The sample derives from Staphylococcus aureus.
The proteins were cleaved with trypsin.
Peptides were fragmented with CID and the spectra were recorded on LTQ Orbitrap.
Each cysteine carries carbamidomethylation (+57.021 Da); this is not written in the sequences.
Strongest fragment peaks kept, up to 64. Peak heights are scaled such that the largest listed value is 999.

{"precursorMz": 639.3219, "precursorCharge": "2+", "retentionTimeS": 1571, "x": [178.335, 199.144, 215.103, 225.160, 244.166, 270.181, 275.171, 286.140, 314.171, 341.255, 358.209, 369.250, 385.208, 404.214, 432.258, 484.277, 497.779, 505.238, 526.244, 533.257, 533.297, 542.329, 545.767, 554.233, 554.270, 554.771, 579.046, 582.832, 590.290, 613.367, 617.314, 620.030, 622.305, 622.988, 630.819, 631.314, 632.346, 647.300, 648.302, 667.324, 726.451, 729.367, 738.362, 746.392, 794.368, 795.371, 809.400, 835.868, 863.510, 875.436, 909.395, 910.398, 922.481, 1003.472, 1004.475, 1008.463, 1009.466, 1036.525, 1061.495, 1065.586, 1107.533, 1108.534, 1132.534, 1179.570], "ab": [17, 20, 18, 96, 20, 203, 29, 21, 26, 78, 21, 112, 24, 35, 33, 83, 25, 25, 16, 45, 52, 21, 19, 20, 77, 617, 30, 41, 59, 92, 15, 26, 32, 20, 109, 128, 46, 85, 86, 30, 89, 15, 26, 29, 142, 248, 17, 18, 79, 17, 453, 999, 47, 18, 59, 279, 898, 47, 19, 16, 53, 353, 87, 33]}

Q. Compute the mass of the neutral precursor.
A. 1276.629 Da, where the mass equals 2 times (m/z − 1.00728).

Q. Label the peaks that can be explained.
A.
270.181  b3
275.171  y3
314.171  int VVD
341.255  a4
369.250  b4
385.208  int AVVD
404.214  y4
484.277  b5
533.257  y5
554.270  y10++
647.300  y6
794.368  y7
909.395  y8
1003.472  b9
1008.463  y9
1107.533  y10

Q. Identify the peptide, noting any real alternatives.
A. {"VAVVDFNEEGAK": 0.99}

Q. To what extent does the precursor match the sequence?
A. From the calculated m/z, 639.3222, an error of -0.5 ppm follows.

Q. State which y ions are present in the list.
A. y3, y4, y5, y6, y7, y8, y9 and y10.

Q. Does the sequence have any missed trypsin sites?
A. The peptide contains none.